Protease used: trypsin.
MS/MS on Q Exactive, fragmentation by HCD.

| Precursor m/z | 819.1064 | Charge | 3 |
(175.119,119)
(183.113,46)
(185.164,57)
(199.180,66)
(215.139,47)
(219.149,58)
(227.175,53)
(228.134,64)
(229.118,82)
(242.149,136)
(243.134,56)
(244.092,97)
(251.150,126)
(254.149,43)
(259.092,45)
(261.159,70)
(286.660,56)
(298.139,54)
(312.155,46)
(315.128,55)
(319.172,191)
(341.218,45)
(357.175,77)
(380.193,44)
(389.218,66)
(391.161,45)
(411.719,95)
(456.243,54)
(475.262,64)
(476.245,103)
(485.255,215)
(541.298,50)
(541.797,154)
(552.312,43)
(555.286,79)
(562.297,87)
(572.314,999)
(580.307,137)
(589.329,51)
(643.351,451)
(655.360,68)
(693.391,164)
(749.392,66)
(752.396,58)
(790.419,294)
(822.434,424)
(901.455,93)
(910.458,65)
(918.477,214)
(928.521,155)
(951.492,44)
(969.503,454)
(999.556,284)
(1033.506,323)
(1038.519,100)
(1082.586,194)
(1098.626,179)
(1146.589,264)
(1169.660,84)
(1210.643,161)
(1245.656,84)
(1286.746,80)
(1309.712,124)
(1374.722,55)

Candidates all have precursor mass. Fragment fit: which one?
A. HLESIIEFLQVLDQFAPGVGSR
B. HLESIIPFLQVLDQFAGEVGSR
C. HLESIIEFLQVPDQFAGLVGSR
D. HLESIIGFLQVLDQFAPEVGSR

The answer is A, HLESIIEFLQVLDQFAPGVGSR.

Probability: 0.99
Peak labels: 175.119 is y1 | 319.172 is y3 | 475.262 is y5 | 572.314 is y6 | 286.660 is y6(2+) | 643.351 is y7 | 790.419 is y8 | 918.477 is y9 | 1033.506 is y10 | 1146.589 is y11 | 1245.656 is y12 | 251.150 is b2 | 380.193 is b3 | 580.307 is b5 | 693.391 is b6 | 822.434 is b7 | 411.719 is b7(2+) | 969.503 is b8 | 485.255 is b8(2+) | 1082.586 is b9 | 541.797 is b9(2+) | 1210.643 is b10 | 1309.712 is b11 | 655.360 is b11(2+) | 555.286 is y6-NH3 | 901.455 is y9-NH3 | 562.297 is b5-H2O | 951.492 is b8-H2O | 476.245 is b8-H2O(2+) | 552.312 is a5 | 199.180 is internal-II-CO | 215.139 is internal-LE-CO | 227.175 is internal-II | 228.134 is internal-QV | 229.118 is internal-LD | 242.149 is internal-LQ | 243.134 is internal-LE | 244.092 is internal-DQ | 254.149 is internal-PGV | 261.159 is internal-FL | 341.218 is internal-LQV | 357.175 is internal-LDQ | 389.218 is internal-FLQ | 391.161 is internal-DQF | 456.243 is internal-QVLD